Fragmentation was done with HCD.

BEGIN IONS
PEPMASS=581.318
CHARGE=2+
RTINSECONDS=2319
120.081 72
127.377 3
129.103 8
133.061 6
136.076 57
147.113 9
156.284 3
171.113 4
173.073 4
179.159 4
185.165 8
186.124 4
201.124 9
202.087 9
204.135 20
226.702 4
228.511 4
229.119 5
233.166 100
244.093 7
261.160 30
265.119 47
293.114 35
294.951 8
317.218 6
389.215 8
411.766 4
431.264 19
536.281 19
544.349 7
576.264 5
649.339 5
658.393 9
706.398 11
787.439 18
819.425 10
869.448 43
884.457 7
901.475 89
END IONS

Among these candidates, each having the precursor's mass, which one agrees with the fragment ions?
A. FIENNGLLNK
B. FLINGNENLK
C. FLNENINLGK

The answer is C, FLNENINLGK.

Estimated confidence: 99%
Explained peaks:
120.081 → F immonium
129.103 → y1-H2O
147.113 → y1
171.113 → int. LG
186.124 → y2-H2O
204.135 → y2
233.166 → a2
244.093 → int. NE
261.160 → b2
317.218 → y3
431.264 → y4
544.349 → y5
658.393 → y6
787.439 → y7
884.457 → y8-NH3
901.475 → y8